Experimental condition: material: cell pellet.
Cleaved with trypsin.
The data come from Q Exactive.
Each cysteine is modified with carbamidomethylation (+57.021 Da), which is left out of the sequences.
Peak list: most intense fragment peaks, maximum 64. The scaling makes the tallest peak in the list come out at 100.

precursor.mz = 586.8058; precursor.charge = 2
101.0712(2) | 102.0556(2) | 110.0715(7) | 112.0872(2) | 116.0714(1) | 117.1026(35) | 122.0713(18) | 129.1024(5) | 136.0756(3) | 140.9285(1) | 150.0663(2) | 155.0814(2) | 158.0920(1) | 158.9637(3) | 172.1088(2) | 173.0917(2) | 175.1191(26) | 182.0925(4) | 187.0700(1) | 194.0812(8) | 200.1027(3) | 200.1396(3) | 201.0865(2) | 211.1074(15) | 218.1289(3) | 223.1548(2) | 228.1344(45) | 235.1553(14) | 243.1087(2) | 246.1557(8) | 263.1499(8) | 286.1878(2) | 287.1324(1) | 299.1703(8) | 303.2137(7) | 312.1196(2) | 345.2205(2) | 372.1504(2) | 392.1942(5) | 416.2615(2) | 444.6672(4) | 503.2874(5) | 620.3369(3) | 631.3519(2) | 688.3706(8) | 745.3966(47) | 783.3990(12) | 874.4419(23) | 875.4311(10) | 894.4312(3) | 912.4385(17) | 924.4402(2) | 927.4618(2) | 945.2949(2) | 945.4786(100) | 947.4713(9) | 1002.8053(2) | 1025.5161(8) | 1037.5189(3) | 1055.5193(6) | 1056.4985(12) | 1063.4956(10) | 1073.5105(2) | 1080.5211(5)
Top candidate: VQAEGGQSAVAR
Certainty: 99%
Modified residues: none; Molecular formula: C47H81N17O18; Calculated mass: 1171.5945 Da; Precursor error: +2.1 ppm; Backbone bonds with an ion: 10 of 11; Source protein: DNA-directed RNA polymerase subunit beta' (rpoC, A0AAE6M8H3); Position in protein: 1296-1307; Neutral mass: 1171.597 Da
Marked peaks: y1 (175.12), y2 (246.16), y3 (345.22), y4 (416.26), y5 (503.29), y6 (631.35), y7 (688.37), y8 (745.40), y9 (874.44), y10 (945.48), b2 (228.13), b3 (299.17), b10 (927.46), y1-17 (158.09), y11-18 (1055.52), y11-17 (1056.50), b2-17 (211.11), a2 (200.14), int. QA-28 (172.11), int. AE-28 (173.09), int. EG (187.07), int. QA (200.10), int. AE (201.09), int. GGQ (243.11), int. QSA (287.13), int. EGGQ (372.15), imm. Q (101.07), imm. E (102.06), imm. R-17 (112.09)